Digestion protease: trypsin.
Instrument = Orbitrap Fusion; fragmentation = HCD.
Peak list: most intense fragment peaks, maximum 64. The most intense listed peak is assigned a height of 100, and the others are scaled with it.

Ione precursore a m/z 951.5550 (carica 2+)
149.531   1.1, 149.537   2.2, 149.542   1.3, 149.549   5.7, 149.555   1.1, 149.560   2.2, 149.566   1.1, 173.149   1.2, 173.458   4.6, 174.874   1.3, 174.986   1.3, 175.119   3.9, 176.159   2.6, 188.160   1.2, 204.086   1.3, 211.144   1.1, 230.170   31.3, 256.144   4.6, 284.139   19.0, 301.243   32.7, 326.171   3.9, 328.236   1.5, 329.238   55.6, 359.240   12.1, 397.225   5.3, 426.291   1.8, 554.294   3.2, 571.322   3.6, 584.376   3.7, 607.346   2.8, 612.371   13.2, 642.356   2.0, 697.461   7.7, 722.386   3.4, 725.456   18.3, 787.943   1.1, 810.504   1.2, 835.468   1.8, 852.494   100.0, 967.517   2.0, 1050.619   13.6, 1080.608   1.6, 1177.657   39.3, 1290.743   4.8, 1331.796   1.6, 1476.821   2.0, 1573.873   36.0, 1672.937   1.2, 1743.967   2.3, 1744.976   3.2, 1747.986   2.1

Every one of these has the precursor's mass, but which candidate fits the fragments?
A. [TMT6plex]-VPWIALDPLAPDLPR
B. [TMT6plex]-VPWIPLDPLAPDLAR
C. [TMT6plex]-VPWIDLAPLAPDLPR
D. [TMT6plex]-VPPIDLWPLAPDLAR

B.

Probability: 0.99
Ions assigned: 175.119 y(1), 359.240 y(3), 571.322 y(5), 642.356 y(6), 852.494 y(8), 967.517 y(9), 1080.608 y(10), 1177.657 y(11), 1290.743 y(12), 1476.821 y(13), 1573.873 y(14), 329.238 b(1), 426.291 b(2), 612.371 b(3), 725.456 b(4), 1050.619 b(7), 1331.796 b(10), 554.294 y(5)-NH3, 835.468 y(8)-NH3, 301.243 a(1), 584.376 a(3), 697.461 a(4), 211.144 internal IP, 256.144 internal PW-CO, 284.139 internal PW, 326.171 internal PLD, 397.225 internal PWI, 607.346 internal PLDPLA, 722.386 internal PWIPLD, 230.170 cleaved tag